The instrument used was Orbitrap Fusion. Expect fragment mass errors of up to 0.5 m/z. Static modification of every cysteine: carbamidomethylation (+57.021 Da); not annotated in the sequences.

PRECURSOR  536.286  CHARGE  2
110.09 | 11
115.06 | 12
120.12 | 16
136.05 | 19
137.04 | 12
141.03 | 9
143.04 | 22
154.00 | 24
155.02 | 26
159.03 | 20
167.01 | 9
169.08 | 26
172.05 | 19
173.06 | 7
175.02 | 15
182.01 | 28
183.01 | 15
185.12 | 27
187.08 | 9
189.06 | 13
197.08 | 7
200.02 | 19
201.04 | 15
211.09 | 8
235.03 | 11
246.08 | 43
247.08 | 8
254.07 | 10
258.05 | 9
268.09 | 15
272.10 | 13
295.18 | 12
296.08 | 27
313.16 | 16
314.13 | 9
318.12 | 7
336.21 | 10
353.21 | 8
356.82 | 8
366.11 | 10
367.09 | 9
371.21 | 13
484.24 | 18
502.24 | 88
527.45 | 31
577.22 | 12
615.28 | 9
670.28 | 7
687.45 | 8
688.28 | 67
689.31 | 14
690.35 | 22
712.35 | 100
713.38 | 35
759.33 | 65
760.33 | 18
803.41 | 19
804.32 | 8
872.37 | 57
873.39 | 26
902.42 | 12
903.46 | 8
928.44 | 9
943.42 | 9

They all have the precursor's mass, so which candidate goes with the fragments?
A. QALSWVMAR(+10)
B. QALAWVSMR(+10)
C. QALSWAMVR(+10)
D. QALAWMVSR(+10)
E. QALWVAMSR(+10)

D: QALAWMVSR(+10). How many b and y ions match? 7 for A, 8 for B, 7 for C, 10 for D and 7 for E.

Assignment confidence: 0.99
Assigned peaks: 159.03 [imm. W] | 167.01 [y1-H2O] | 172.05 [a2] | 182.01 [b2-H2O] | 185.12 [y1] | 200.02 [b2] | 254.07 [y2-H2O] | 272.10 [y2] | 295.18 [b3-H2O] | 296.08 [b3-NH3] | 313.16 [b3] | 353.21 [y3-H2O] | 366.11 [b4-H2O] | 371.21 [y3] | 484.24 [y4-H2O] | 502.24 [y4] | 527.45 [p-H2O++] | 670.28 [y5-H2O] | 688.28 [y5] | 689.31 [y5 M+1] | 759.33 [y6] | 760.33 [y6 M+1] | 872.37 [y7] | 873.39 [y7 M+1] | 943.42 [y8]